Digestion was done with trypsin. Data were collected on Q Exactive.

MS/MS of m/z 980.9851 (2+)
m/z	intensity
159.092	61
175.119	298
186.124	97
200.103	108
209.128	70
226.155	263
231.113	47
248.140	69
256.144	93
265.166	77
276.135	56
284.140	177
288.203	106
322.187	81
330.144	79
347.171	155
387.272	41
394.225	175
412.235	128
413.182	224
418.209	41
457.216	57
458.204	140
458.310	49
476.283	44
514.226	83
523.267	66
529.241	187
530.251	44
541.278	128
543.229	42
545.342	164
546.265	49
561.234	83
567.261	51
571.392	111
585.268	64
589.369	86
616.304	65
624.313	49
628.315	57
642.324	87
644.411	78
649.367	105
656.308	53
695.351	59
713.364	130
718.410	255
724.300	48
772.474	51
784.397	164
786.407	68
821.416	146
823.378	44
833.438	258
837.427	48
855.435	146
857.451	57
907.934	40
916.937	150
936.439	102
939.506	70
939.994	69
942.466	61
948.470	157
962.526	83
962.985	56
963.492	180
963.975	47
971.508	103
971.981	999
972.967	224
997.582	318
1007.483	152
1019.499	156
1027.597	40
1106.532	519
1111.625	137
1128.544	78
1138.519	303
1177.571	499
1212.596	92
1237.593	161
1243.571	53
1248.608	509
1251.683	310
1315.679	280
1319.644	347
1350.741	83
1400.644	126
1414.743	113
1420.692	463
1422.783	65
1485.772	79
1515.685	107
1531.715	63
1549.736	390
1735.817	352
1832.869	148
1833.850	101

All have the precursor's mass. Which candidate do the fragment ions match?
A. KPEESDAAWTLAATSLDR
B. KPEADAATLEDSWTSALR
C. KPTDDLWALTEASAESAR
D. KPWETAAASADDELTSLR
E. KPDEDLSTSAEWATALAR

Answer D: KPWETAAASADDELTSLR. Tally of matched b and y ions: 5 for A, 10 for B, 5 for C, 27 for D and 6 for E.

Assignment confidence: 99%
Assigned peaks: precursor-H2O++ (971.981); y10 (1106.532); y12 (1248.608); y11 (1177.571); y14 (1420.692); y15 (1549.736); y16 (1735.817); y13 (1319.644); y1 (175.119); b2 (226.155); y7 (833.438); y6 (718.410); internal PWE (413.182); internal PW (284.140); b3-H2O (394.225); b7 (784.397); y8 (948.470); y9 (1019.499); y17++ (916.937); y17 (1832.869); b8 (855.435); b6 (713.364); b4 (541.278); b3 (412.235); y2 (288.203); internal PW-CO (256.144); b5 (642.324); y5 (589.369); internal PWET (514.226); b11 (1128.544); b2-NH3 (209.128); b4-H2O (523.267); internal PWETA (585.268); y15-H2O (1531.715); immonium W (159.092); b9 (942.466); b6-H2O (695.351); b12 (1243.571); internal PWETAA (656.308); b5-H2O (624.313); b8-H2O (837.427); y4 (476.283); y17-H2O++ (907.934)
Further peaks fit a co-eluting peptide: QFAQAVGM(ox)NPQQVSAVLR (2+), giving b2 (276.135); b3 (347.171); y3 (387.272); y4 (458.310); y5 (545.342); b5 (546.265); y6 (644.411); y9 (997.582); y10 (1111.625); y12 (1315.679); y13 (1414.743)